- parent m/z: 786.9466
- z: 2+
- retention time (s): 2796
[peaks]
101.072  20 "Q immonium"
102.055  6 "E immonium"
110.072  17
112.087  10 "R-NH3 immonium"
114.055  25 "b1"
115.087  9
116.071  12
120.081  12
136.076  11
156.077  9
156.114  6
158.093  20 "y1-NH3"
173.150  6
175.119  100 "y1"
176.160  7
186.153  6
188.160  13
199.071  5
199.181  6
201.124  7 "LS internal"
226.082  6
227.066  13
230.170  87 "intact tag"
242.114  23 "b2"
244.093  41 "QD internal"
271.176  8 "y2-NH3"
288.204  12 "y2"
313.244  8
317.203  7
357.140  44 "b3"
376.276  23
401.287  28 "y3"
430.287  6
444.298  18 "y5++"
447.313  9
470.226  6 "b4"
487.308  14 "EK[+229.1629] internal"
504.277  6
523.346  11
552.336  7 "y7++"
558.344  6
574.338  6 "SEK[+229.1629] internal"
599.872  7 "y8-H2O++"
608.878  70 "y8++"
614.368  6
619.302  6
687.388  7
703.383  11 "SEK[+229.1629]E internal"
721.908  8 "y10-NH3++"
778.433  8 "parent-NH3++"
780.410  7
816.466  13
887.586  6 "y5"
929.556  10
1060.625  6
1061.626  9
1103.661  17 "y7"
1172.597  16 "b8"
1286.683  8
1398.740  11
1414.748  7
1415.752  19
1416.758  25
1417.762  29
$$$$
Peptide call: [+42.0106]-AQDLSEK[+229.1629]ELLR - almost certain
Modified residues: acetylation on the N-terminus and a TMT 6/10/11-plex tag on K7
Precursor mass error: +4.1 ppm
Bonds covered: 8 of 10
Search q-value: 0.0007
Protein match: Guanine nucleotide-binding protein G(I)/G(S)/G(O) subunit gamma-T2 (Gngt2, Q61017)
Residues: 2-12
Residues the ladder does not order: S5-E6, K7-E8

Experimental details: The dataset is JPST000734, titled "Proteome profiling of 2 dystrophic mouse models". The material is from Mus musculus. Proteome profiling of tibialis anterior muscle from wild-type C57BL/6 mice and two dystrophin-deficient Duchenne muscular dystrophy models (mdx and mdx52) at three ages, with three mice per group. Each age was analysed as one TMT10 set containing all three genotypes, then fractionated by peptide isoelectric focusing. Sample conditions: strain: C57BL/6 background; material: tibialis anterior muscle; health: mixed: healthy and Duchenne muscular dystrophy models; time: 16 weeks of age; multiplexed genotypes: wild type, mdx, mdx52 (3 mice each); fraction: IEF fraction 20. Protease: trypsin. The instrument in this experiment was Q Exactive; ions were fragmented by HCD.